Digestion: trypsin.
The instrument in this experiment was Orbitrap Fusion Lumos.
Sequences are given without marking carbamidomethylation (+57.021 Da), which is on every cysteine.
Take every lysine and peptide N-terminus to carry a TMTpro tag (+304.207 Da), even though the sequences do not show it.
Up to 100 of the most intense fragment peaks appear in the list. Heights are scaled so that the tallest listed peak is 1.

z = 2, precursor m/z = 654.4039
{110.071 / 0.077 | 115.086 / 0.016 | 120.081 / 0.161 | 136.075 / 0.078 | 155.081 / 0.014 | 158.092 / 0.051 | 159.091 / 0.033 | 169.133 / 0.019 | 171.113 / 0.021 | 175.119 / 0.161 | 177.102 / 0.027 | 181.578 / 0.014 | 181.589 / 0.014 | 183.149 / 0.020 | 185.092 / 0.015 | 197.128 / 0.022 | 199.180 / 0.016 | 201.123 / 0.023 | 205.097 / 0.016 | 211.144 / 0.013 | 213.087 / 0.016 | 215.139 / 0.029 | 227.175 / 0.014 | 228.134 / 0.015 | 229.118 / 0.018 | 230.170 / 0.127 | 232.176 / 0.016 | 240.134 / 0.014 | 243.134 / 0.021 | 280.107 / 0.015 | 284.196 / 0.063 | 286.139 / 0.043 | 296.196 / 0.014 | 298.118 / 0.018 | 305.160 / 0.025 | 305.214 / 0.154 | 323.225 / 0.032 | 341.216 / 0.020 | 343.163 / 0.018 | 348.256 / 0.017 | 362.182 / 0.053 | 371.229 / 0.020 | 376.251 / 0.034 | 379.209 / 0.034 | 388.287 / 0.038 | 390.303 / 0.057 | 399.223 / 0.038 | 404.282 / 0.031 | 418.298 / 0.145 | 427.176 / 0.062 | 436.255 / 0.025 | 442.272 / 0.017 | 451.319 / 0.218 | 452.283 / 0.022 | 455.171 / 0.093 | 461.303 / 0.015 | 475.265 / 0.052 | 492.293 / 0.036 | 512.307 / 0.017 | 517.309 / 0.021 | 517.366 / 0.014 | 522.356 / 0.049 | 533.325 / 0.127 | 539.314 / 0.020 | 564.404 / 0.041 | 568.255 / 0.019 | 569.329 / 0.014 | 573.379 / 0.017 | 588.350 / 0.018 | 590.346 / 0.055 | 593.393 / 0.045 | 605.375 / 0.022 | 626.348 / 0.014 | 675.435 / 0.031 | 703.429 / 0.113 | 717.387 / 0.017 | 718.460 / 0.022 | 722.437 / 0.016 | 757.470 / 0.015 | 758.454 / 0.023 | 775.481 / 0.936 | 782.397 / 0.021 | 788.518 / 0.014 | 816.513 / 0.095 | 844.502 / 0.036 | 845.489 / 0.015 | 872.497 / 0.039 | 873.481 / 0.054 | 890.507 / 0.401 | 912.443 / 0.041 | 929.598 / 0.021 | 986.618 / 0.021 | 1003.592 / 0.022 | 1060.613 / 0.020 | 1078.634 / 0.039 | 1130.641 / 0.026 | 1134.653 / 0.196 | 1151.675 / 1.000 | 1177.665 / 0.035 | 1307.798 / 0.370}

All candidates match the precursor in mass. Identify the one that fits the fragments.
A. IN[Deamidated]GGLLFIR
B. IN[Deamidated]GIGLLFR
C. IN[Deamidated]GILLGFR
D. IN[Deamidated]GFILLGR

C. b and y ions that find a matching peak: 7 for A, 10 for B, 14 for C and 7 for D.

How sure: 99%
Identified fragments: 175.119 = y1+ | 379.209 = y3+ | 492.293 = y4+ | 605.375 = y5+ | 718.460 = y6+ | 775.481 = y7+ | 890.507 = y8+ | 418.298 = b1+ | 533.325 = b2+ | 590.346 = b3+ | 703.429 = b4+ | 816.513 = b5+ | 929.598 = b6+ | 986.618 = b7+ | 158.092 = y1-NH3+ | 305.160 = y2-NH3+ | 362.182 = y3-NH3+ | 475.265 = y4-NH3+ | 588.350 = y5-NH3+ | 758.454 = y7-NH3+ | 873.481 = y8-NH3+ | 390.303 = a1+ | 675.435 = a4+ | 788.518 = a5+ | 1307.798 = precursor+ | 171.113 = internal GI | 177.102 = internal GF-CO | 199.180 = internal IL-CO | 205.097 = internal GF | 227.175 = internal IL | 284.196 = internal GIL | 286.139 = internal N[Deamidated]GI | 399.223 = internal N[Deamidated]GIL | 120.081 = imm(F) | 305.214 = whole tag